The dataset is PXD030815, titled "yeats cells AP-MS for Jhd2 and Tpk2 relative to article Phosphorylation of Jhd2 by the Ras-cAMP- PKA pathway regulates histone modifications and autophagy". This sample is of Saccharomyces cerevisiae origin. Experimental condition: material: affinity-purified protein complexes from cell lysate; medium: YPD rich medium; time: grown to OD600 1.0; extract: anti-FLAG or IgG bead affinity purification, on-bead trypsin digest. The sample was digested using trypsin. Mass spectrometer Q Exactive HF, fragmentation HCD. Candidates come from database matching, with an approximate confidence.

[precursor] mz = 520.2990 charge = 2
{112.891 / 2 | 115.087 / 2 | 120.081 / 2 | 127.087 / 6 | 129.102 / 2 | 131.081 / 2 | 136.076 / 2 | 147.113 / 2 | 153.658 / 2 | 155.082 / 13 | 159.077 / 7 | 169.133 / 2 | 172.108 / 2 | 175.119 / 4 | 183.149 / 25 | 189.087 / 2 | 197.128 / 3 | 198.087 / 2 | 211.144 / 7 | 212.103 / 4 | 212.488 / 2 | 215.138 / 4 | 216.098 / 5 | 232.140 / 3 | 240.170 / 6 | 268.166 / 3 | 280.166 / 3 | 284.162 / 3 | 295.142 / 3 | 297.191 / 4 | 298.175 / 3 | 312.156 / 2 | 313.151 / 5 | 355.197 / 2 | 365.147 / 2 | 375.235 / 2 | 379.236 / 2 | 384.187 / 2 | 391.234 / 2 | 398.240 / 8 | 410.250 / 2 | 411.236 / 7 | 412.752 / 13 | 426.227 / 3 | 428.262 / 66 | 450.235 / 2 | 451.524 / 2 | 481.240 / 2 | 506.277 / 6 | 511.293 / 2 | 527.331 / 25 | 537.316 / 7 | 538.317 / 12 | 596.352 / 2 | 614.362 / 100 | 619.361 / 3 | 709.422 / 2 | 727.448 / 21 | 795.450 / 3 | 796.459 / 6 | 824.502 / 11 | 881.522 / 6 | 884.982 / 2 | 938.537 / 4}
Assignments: 175.12 = y1, 232.14 = y2, 428.26 = y4, 527.33 = y5, 614.36 = y6, 727.45 = y7, 824.50 = y8, 412.75 = y8++, 881.52 = y9, 938.54 = y10, 159.08 = b2, 216.10 = b3, 313.15 = b4, 410.25 = y4-H2O, 411.24 = y4-NH3, 596.35 = y6-H2O, 198.09 = b3-H2O, 295.14 = b4-H2O, 131.08 = a2, 511.29 = precursor-H2O++, 127.09 = internal GP-CO, 155.08 = internal GP, 169.13 = internal VP-CO, 183.15 = internal PI-CO, 197.13 = internal VP, 211.14 = internal PI, 212.10 = internal GGP, 268.17 = internal GPI, 280.17 = internal PIS-H2O, 284.16 = internal SVP, 298.18 = internal PIS, 355.20 = internal GPIS
Hits:
1) TGGPISVPVGR (prob. 0.99)
Share of listed intensity explained: 78%; Bonds covered: 9 of 10; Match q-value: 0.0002; Source protein: ATP synthase subunit beta, mitochondrial (ATP2, P00830); Position in protein: 112-122; Organism: Saccharomyces cerevisiae; Termini: one end was not made by the enzyme; Order not shown by the fragments: P8-V9